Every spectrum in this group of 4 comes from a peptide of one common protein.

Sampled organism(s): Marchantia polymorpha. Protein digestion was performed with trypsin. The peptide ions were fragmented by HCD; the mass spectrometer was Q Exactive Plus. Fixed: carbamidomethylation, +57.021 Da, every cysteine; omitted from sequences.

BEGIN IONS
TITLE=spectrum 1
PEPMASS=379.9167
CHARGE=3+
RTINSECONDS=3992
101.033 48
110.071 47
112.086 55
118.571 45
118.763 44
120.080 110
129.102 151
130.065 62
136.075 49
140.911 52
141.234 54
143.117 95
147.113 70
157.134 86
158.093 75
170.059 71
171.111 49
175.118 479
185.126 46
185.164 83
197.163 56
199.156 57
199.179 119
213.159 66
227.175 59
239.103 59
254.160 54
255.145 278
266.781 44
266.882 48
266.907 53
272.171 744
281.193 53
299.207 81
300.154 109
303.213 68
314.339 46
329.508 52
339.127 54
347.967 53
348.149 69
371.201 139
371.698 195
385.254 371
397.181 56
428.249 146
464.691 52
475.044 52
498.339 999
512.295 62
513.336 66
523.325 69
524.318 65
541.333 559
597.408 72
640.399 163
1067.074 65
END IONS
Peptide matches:
#1 KAVELVIIPR (0.99)
Labelled peaks: 112.086 Imm-R-NH3, 143.117 int(AV-CO), 158.093 y1-NH3, 171.111 int(AV), 175.118 y1, 185.164 int(LV-CO), 199.179 int(II-CO), 213.159 int(LV), 227.175 int(II), 254.160 y2-H2O, 255.145 y2-NH3, 272.171 y2, 299.207 b3, 300.154 int(AVE), 385.254 y3, 428.249 b4, 498.339 y4, 513.336 a5, 523.325 b5-H2O, 541.333 b5, 597.408 y5, 640.399 b6

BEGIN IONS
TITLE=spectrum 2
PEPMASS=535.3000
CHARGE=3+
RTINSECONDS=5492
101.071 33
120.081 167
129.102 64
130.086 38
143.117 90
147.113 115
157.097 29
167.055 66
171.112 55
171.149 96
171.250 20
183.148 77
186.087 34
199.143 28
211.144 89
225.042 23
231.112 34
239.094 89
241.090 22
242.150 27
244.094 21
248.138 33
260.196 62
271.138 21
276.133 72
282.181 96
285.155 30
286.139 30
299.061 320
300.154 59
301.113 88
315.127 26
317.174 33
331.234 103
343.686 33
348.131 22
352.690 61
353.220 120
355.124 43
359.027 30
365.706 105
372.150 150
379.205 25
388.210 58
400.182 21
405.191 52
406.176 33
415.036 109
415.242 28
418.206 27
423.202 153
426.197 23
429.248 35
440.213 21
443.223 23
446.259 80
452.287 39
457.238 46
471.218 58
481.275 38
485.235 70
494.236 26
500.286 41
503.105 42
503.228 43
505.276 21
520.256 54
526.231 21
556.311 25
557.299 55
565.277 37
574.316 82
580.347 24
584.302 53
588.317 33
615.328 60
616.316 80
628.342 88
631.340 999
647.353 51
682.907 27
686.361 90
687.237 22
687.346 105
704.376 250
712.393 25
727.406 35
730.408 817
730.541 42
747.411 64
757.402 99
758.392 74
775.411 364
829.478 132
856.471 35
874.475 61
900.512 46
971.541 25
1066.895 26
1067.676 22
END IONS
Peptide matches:
#1 QFFPLAAVVGQDAIK (0.99)
Labelled peaks: 101.071 a1, 120.081 Imm-F, 129.102 y1-H2O, 130.086 y1-NH3, 143.117 int(AV-CO), 147.113 y1, 157.097 int(VG), 171.112 int(AV), 171.149 int(VV-CO), 183.148 int(PL-CO), 186.087 int(GQ), 199.143 int(VV), 211.144 int(PL), 242.150 int(AAV), 244.094 int(QD), 248.138 a2, 260.196 y2, 276.133 b2, 282.181 int(PLA), 285.155 int(VGQ), 300.154 int(DAI), 301.113 int(GQD), 315.127 int(QDA), 331.234 y3, 353.220 int(PLAA), 365.706 y7++, 372.150 int(GQDA), 400.182 int(VGQD), 405.191 b3-H2O, 406.176 b3-NH3, 415.242 y8++, 423.202 b3, 429.248 int(FPLA), 446.259 y4, 452.287 int(PLAAV), 503.228 b4-NH3, 505.276 int(FFPL), 520.256 b4, 556.311 y5-H2O, 574.316 y5, 615.328 b5-H2O, 616.316 b5-NH3, 631.340 y6, 686.361 b6-H2O, 687.346 b6-NH3, 704.376 b6, 712.393 y7-H2O, 730.408 y7, 757.402 b7-H2O, 758.392 b7-NH3, 775.411 b7, 829.478 y8, 856.471 b8-H2O, 874.475 b8, 900.512 y9, 971.541 y10

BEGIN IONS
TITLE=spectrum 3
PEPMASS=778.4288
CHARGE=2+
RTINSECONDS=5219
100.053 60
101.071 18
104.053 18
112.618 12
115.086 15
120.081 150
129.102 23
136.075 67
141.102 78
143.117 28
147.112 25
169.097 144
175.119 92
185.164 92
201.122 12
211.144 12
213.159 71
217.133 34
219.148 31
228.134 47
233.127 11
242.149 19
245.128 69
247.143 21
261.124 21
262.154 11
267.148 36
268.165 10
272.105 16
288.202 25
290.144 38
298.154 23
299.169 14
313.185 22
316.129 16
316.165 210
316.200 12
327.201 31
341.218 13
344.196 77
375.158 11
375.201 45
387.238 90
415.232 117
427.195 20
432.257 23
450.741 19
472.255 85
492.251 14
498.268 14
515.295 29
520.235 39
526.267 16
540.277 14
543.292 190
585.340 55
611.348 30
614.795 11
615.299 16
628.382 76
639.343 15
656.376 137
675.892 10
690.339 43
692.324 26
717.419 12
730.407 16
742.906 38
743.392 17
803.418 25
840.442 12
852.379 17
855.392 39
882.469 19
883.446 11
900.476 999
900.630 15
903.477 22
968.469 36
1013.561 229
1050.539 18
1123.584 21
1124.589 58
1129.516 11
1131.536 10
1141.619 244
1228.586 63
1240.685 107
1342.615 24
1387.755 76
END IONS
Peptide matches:
#1 APFVQIPLGITEDR (0.99)
Labelled peaks: 101.071 Imm-Q, 120.081 Imm-F, 141.102 a2, 169.097 b2, 175.119 y1, 211.144 int(IP), 217.133 int(PF-CO), 219.148 int(FV-CO), 228.134 int(VQ), 242.149 int(QI), 245.128 int(PF), 247.143 int(FV), 268.165 int(PLG), 290.144 y2, 298.154 b3-H2O, 316.165 b3, 341.218 int(VQI), 344.196 int(PFV), 375.201 int(FVQ), 387.238 a4, 415.232 b4, 450.741 y8++, 472.255 int(PFVQ), 515.295 a5, 520.235 y4, 526.267 b5-NH3, 543.292 b5, 585.340 int(PFVQI), 628.382 a6, 639.343 b6-NH3, 656.376 b6, 690.339 y6, 742.906 y13++, 803.418 y7, 882.469 y8-H2O, 883.446 y8-NH3, 900.476 y8, 1013.561 y9, 1124.589 y10-NH3, 1141.619 y10, 1240.685 y11, 1387.755 y12
Probable co-eluting peptide: VINPYLYAEDVMK [z=2] - 147.112 y1, 213.159 b2, 327.201 b3, 692.324 y6, 855.392 y7, 968.469 y8, 1131.536 y9, 1228.586 y10

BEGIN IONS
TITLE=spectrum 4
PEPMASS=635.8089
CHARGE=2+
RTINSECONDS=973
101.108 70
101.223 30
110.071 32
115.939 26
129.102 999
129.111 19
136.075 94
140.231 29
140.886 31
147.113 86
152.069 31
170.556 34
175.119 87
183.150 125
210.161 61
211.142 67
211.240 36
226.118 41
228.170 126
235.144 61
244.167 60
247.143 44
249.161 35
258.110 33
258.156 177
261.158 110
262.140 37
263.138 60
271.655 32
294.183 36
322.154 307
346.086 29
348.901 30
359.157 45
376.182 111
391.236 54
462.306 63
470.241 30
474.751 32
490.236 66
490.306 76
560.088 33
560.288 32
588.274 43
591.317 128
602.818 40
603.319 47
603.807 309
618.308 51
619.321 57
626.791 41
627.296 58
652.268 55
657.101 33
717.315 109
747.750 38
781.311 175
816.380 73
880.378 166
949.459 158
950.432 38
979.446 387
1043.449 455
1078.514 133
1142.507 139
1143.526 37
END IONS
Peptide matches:
#1 KVYVEQSDM[+15.9949]R (0.99)
Labelled peaks: 101.108 a1, 136.075 Imm-Y, 175.119 y1, 210.161 b2-H2O, 211.142 b2-NH3, 228.170 b2, 258.156 y2-CH4SO, 322.154 y2, 391.236 b3, 462.306 a4, 490.306 b4, 588.274 y5-CH4SO, 603.807 p-CH4SO++, 626.791 p-H2O++, 627.296 p-NH3++, 652.268 y5, 717.315 y6-CH4SO, 781.311 y6, 816.380 y7-CH4SO, 880.378 y7, 949.459 b8, 979.446 y8-CH4SO, 1043.449 y8, 1078.514 y9-CH4SO, 1142.507 y9

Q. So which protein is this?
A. Mg-protoporphyrin IX chelatase (AXG93_93s1460, A0A176WSA2).

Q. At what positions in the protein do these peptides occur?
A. QFFPLAAVVGQDAIK (92-106), APFVQIPLGITEDR (186-199), KAVELVIIPR (399-408), KVYVEQSDMR (550-559).

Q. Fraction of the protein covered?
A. 49 of its 773 residues (6%).